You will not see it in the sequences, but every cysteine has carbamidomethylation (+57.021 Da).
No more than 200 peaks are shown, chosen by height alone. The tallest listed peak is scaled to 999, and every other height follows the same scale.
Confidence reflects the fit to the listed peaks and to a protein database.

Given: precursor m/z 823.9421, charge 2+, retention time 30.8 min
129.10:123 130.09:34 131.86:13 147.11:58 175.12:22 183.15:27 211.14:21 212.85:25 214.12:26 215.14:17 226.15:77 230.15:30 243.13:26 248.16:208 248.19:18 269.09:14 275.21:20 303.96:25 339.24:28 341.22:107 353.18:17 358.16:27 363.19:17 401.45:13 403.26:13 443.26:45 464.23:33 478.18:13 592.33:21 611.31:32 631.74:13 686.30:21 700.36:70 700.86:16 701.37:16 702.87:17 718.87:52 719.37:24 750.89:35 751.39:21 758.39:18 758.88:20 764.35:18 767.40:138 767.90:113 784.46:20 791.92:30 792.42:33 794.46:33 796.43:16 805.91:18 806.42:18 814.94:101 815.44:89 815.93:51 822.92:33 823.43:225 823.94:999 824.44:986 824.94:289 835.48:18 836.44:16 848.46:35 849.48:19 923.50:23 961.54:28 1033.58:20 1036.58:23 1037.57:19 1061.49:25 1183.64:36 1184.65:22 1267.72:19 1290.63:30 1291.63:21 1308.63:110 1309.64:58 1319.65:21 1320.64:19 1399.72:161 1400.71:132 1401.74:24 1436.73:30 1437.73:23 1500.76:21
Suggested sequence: IPKPSRDELFTDTK [99%]
PTMs: none
Molecular formula: C73H119N19O24
Cleavages seen: 10 of 13
Protein match: Carnitine O-palmitoyltransferase 2, mitochondrial (Cpt2, P52825)
Organism: Mus musculus
Neutral mass: 1645.870 Da
Residues the ladder does not order: P4-D7
Matched peaks:
| m/z | ion |
|---|---|
| 129.10 | y1-H2O |
| 130.09 | y1-NH3 |
| 147.11 | y1 |
| 183.15 | a2 |
| 211.14 | b2 |
| 226.15 | int PK |
| 230.15 | y2-H2O |
| 248.16 | y2 |
| 339.24 | b3 |
| 363.19 | y3 |
| 464.23 | y4 |
| 592.33 | b10++ |
| 611.31 | y5 |
| 700.36 | b12++ |
| 700.86 | b12++ M+1 |
| 701.37 | b12++ M+2 |
| 718.87 | y12++ |
| 719.37 | y12++ M+1 |
| 750.89 | b13++ |
| 751.39 | b13++ M+1 |
| 758.39 | y13-H2O++ |
| 758.88 | y13-NH3++ |
| 767.40 | y13++ |
| 767.90 | y13++ M+1 |
| 794.46 | b7 |
| 814.94 | precursor-H2O++ |
| 815.44 | precursor-H2O++ M+1 |
| 823.94 | precursor++ |
| 824.44 | precursor++ M+1 |
| 824.94 | precursor++ M+2 |
| 923.50 | b8 |
| 1036.58 | b9 |
| 1183.64 | b10 |
| 1184.65 | b10 M+1 |
| 1290.63 | y11-H2O |
| 1291.63 | y11-H2O M+1 |
| 1308.63 | y11 |
| 1309.64 | y11 M+1 |
| 1399.72 | b12 |
| 1400.71 | b12 M+1 |
| 1436.73 | y12 |
| 1437.73 | y12 M+1 |
| 1500.76 | b13 |
Likely interfering peptide: IEDEQALGM(ox)QLQKK, 2+, precursor 823.92. Ions: b2 243.13, y2 275.21, b3 358.16, y3 403.26, b6 686.30, y7 848.46

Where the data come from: Sample organism: Mus musculus. Digestion of the proteins employed trypsin. Data were collected with HCD fragmentation on Q Exactive HF.